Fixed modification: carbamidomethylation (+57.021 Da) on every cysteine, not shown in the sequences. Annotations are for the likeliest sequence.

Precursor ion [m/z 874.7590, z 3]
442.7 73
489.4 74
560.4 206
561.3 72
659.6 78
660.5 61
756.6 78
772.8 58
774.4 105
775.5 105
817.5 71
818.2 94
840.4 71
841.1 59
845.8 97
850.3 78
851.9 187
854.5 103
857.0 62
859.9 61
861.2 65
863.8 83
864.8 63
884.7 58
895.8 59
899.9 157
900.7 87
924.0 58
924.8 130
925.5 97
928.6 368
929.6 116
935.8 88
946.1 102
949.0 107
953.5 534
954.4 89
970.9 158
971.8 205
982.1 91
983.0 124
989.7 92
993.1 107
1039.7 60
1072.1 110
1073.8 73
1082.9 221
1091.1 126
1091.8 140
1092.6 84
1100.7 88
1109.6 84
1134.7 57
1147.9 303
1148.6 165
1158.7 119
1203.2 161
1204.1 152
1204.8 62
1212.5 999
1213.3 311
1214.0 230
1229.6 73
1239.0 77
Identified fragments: b6 = 775.5, y13²⁺ = 817.5, y16²⁺ = 982.1, b8 = 989.7, b17²⁺ = 1072.1, y17²⁺ = 1091.1, y9 = 1100.7, y18²⁺ = 1147.9, y19-H2O²⁺ = 1203.2, y19²⁺ = 1212.5
Best hit: AKELW[Dioxidation]DTLYQLETDKFEFGEK
Assignment confidence: very likely
Mods: dioxidation on W5 | Theoretical neutral mass: 2621.2537 Da | Error: +0.6 ppm | Intensity explained: 25% | Backbone bonds with an ion: 8 of 20 | Protein match: Troponin T, fast skeletal muscle (Tnnt3, Q9QZ47) | Location: 214-234 | Taxon: Mus musculus | Neutral mass: 2621.255 Da | Order not shown by the fragments: A1-K2, T7-L8, Y9-E12, T13-E17, F18-K21

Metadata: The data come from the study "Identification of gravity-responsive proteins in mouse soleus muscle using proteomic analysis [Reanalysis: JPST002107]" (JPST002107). The biological material was derived from Mus musculus. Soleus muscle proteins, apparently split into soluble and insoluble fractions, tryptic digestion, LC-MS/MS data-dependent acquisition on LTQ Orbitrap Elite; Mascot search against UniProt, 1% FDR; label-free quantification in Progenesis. Experimental condition: strain: C57BL/6J; material: soleus muscle; treatment: hypergravity. The digesting enzyme was trypsin. The data come from LTQ Orbitrap Elite. Low-resolution MS/MS; allow 0.5 m/z on fragment masses.